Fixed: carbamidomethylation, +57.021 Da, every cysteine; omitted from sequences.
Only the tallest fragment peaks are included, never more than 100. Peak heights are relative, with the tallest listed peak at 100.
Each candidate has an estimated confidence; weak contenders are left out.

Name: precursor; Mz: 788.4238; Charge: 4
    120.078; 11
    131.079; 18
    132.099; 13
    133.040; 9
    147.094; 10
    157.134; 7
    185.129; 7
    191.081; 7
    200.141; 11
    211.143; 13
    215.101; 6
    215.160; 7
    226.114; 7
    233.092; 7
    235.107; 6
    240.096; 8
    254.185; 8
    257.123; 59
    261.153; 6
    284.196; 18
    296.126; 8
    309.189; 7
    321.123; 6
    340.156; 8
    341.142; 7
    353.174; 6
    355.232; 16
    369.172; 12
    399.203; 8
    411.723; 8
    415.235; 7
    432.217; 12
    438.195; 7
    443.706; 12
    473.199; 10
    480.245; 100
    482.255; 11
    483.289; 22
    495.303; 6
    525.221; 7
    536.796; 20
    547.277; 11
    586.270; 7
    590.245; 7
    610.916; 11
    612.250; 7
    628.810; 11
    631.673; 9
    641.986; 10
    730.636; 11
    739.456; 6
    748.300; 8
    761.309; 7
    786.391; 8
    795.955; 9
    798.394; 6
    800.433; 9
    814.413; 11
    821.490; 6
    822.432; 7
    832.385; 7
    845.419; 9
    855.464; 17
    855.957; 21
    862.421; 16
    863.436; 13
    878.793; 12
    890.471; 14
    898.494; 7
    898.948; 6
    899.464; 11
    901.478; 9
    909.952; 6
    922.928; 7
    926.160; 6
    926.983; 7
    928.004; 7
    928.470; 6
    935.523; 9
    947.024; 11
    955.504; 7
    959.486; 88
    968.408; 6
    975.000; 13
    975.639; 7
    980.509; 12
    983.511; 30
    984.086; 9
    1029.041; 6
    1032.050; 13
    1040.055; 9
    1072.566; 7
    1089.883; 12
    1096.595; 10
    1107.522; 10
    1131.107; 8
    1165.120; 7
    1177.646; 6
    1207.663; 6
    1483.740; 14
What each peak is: 862.421 [y7], 959.486 [y8], 480.245 [y8++], 1072.566 [y9], 536.796 [y9++], 947.024 [y17++], 1165.120 [y21++], 355.232 [b3], 483.289 [b4], 822.432 [b7], 980.509 [b9], 814.413 [b14++], 983.511 [b18++], 1040.055 [b19++], 1096.595 [b20++], 845.419 [y7-NH3], 975.000 [b18-NH3++], 284.196 [internal LGI], 341.142 [internal PEN], 438.195 [internal PPEN], 120.078 [immonium F]
Shortlist:
1) LIQQPQNASMFVNRPALGILPPENFVEK: 0.90
PTMs: none
Calculated mass: 3149.6696 Da
Matched intensity: 37%
Cleavages seen: 10 of 27
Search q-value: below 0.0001
From protein: 4-aminobutyrate aminotransferase, mitochondrial (ABAT, P80404)
Residues: 115-142
Protein's organism: Homo sapiens

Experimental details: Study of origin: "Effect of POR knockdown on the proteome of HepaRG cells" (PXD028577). Biological source: Homo sapiens. The sample: strain: HepaRG; material: differentiated HepaRG cells; genotype: vector control. The protein sample was treated with trypsin for digestion. The instrument was 6550 iFunnel Q-TOF LC/MS.